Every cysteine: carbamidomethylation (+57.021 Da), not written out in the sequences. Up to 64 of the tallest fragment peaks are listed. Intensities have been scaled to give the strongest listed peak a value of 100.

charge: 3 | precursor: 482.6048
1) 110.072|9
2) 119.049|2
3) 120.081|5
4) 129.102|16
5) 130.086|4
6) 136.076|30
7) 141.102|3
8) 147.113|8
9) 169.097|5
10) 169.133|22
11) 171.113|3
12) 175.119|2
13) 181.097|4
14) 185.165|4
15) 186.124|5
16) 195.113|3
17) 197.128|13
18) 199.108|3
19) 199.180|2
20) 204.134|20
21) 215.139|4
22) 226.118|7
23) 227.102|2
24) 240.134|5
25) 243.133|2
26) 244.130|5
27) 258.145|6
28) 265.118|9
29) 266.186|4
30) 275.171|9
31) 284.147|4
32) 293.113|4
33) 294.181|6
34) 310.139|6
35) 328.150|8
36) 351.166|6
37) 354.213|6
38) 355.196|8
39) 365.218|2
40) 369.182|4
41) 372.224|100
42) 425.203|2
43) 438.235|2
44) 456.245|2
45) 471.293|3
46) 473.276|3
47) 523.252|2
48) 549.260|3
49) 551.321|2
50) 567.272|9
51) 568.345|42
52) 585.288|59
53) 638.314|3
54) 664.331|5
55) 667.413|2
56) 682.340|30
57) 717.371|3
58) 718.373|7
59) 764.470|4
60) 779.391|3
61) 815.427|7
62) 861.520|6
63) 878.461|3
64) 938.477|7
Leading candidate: KEPTEPPVPVPAGK - firm, 99%
PTMs: none
Elemental formula: C66H108N16O20
Calculated monoisotopic mass: 1444.7926 Da
Share of listed intensity explained: 77%
Bonds covered: 12 of 13
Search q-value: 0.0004
Residues the ladder does not order: K1-E2
What each peak is: 129.102: y1-18; 130.086: y1-17; 147.113: y1; 169.097: b3-18^2+; 169.133: internal-PV-28; 171.113: internal-PT-28; 181.097: internal-PT-18; 186.124: y2-18; 195.113: internal-PP; 197.128: internal-PV; 199.108: internal-PT; 204.134: y2; 226.118: internal-PAG; 227.102: internal-EP; 240.134: b2-18; 258.145: b2; 275.171: y3; 294.181: internal-PPV; 310.139: internal-EPT-18; 328.150: internal-EPT; 354.213: y4-18; 355.196: b3; 365.218: internal-PVPA; 372.224: y4; 425.203: internal-PTEP; 438.235: b4-18; 456.245: b4; 471.293: y5; 551.321: y6-17; 567.272: b5-18; 568.345: y6; 585.288: b5; 664.331: b6-18; 667.413: y7; 682.340: b6; 764.470: y8; 779.391: b7; 861.520: y9; 878.461: b8

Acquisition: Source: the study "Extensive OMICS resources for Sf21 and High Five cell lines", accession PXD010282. Organisms in this study: Spodoptera frugiperda and Trichoplusia ni. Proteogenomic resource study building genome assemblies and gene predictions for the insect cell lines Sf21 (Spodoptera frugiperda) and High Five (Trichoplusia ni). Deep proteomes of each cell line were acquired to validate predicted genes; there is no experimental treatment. Sample details: strain: Sf21; material: cells; extract: tryptic peptides, high pH reversed-phase prefractionated; method: MaxQuant Andromeda peak list, HCD FTMS. Digestion enzyme: trypsin. These are deconvoluted peaks, so an ion of higher charge, the precursor included, can appear at its 1+ m/z.